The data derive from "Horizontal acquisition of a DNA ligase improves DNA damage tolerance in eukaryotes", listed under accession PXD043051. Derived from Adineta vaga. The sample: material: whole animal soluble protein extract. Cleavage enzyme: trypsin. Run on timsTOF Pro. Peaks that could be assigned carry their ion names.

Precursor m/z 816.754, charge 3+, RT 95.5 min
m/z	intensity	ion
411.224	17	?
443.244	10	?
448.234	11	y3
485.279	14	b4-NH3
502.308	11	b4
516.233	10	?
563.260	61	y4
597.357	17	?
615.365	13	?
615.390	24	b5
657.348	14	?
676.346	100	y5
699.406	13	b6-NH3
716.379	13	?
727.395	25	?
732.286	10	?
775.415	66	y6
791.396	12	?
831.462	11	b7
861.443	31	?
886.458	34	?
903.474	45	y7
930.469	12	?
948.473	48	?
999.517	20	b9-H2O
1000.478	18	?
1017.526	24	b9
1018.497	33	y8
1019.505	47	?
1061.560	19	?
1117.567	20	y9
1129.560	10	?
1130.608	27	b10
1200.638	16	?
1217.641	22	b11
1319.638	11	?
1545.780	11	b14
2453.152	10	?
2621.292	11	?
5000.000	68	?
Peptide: QIFLLTDGEISNVDQVLDLC(cam)R, near certain
Neutral mass: 2447.240 Da
Residues whose order the peaks leave open: Q1-L4, T6-D7, G8-E9, L19-R21